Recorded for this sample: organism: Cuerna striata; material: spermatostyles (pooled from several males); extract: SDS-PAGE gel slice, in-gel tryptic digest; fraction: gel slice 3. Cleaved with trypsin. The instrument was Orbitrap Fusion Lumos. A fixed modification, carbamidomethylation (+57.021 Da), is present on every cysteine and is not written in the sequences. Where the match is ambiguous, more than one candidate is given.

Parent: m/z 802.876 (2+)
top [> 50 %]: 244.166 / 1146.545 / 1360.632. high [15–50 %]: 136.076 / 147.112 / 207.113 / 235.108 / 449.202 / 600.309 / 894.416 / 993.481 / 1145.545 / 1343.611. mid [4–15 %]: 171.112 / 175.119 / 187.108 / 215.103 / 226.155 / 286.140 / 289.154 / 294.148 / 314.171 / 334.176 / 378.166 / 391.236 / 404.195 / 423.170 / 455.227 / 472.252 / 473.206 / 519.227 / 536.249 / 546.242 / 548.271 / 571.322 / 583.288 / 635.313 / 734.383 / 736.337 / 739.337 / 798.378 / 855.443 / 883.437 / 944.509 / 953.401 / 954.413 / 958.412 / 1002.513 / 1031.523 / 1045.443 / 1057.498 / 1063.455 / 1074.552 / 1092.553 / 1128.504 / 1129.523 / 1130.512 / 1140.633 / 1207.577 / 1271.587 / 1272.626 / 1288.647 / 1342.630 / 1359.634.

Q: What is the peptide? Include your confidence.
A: YAVDVVCYVNQM[Oxidation]K
Estimated confidence: 0.99

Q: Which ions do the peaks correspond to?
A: 147.112 [y1 +K]; 294.148 [y2 +M[Oxidation]]; 536.249 [y4 +NQ]; 635.313 [y5 +V]; 798.378 [y6 +Y]; 958.412 [y7 +C]; 1271.587 [y10 +DVV]; 235.108 [b2 +YA]; 334.176 [b3 +V]; 449.202 [b4 +D]; 548.271 [b5 +V]; 404.195 [y3-18]; 472.252 [y4-64]; 519.227 [y4-17]; 571.322 [y5-64]; 734.383 [y6-64]; 894.416 [y7-64]; 993.481 [y8-64]; 1092.553 [y9-64]; 1207.577 [y10-64]; 207.113 [a2]; 286.140 [int AVD]; 314.171 [int VDV]; 423.170 [int VCY]; 136.076 [Y immonium]

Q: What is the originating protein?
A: Aminopeptidase P N-terminal domain-containing protein (g.21671, A0A1B6GG78, Cuerna arida), residues 120 to 132.